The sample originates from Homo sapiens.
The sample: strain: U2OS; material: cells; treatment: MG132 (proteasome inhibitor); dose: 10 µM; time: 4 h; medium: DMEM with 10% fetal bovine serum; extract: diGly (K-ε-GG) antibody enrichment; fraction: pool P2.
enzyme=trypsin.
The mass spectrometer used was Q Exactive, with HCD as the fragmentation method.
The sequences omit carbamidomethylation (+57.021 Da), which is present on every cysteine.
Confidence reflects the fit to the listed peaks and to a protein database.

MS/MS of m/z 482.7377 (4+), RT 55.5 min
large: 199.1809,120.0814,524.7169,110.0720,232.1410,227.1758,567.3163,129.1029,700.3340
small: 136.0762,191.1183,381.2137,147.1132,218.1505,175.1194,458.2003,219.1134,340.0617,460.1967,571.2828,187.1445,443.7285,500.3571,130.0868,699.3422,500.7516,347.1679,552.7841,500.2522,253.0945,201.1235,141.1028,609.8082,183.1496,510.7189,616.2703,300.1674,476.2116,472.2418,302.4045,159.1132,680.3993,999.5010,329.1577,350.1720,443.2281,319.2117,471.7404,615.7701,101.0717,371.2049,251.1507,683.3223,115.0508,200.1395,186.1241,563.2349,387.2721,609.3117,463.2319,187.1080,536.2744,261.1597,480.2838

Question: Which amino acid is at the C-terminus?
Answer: Lysine, written K.

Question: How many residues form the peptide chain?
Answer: 17 amino acid residues.

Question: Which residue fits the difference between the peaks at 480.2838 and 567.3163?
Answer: The step is 87.0325; serine (S) has residue mass 87.0320 and matches it.

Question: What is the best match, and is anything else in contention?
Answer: {"HDWHQTGGEVTISVYAK": "near certain"}

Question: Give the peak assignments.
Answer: 101.0717 (imm. Q) | 110.0720 (imm. H) | 129.1029 (y(1)-H2O) | 130.0868 (y(1)-NH3) | 136.0762 (imm. Y) | 147.1132 (y(1)) | 200.1395 (y(2)-H2O) | 201.1235 (y(2)-NH3) | 218.1505 (y(2)) | 253.0945 (b(2)) | 350.1720 (int SVY) | 381.2137 (y(3)) | 460.1967 (b(8)++) | 480.2838 (y(4)) | 524.7169 (b(9)++) | 567.3163 (y(5)) | 615.7701 (b(11)-H2O++) | 616.2703 (b(11)-H2O++ iso1) | 680.3993 (y(6))

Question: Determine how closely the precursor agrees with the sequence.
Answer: Calc. m/z 482.7379, error -0.4 ppm.